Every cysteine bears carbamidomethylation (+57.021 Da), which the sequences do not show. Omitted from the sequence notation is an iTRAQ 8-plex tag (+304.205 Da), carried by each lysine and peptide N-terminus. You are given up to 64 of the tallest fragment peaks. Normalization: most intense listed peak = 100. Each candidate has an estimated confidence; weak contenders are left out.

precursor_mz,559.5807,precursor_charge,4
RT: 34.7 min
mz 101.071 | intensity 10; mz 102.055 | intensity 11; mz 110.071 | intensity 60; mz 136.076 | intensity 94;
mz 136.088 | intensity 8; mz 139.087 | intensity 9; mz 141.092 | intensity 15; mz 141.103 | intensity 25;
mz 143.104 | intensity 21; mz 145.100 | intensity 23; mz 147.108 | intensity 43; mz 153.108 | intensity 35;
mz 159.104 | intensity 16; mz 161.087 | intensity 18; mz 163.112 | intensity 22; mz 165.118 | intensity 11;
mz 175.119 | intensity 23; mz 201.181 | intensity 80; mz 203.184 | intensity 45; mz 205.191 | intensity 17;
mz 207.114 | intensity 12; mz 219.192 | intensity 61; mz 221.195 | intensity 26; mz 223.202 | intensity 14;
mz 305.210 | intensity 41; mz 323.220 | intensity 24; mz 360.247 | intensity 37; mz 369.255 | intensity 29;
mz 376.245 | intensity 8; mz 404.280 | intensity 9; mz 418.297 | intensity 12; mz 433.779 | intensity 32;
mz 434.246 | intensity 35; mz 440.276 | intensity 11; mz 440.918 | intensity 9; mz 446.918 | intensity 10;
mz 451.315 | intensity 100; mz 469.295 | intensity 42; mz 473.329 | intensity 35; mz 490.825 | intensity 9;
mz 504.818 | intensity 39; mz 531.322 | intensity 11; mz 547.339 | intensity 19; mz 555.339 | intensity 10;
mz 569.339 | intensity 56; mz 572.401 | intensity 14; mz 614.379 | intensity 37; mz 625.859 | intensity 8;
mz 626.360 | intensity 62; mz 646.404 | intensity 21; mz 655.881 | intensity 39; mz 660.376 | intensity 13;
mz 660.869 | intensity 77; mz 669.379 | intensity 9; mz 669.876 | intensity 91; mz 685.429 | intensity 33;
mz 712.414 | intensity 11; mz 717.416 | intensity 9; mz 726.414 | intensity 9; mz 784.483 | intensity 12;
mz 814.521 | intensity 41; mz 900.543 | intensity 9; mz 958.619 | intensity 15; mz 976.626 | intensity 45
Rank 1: KEAAENSLVAYK 99%
Modified residues: only the fixed ones | Theoretical neutral mass: 2234.3039 Da | Precursor mass error: -4.5 ppm | Bonds covered: 10 of 11 | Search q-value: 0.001 | Order taken from the database: V9-A10
Annotated peaks:
immonium E: 102.055
immonium Y: 136.076
cleaved tag: 305.210
b1^2+: 369.255
b2^2+: 433.779
y1: 451.315
b3^2+: 469.295
b4^2+: 504.818
b5^2+: 569.339
y2: 614.379
b6^2+: 626.360
b7-H2O^2+: 660.869
b7^2+: 669.876
b8-H2O^2+: 717.416
b8^2+: 726.414
y4: 784.483

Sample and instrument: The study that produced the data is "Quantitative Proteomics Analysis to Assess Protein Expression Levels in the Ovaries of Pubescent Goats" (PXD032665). The sample was prepared from Capra hircus. Conditions of this sample: strain: Anhui white goat; material: ovary; itraq mix: prepubertal and pubertal ovaries. The peptides come from proteins digested with trypsin. The mass spectrometer used for acquisition was Q Exactive HF.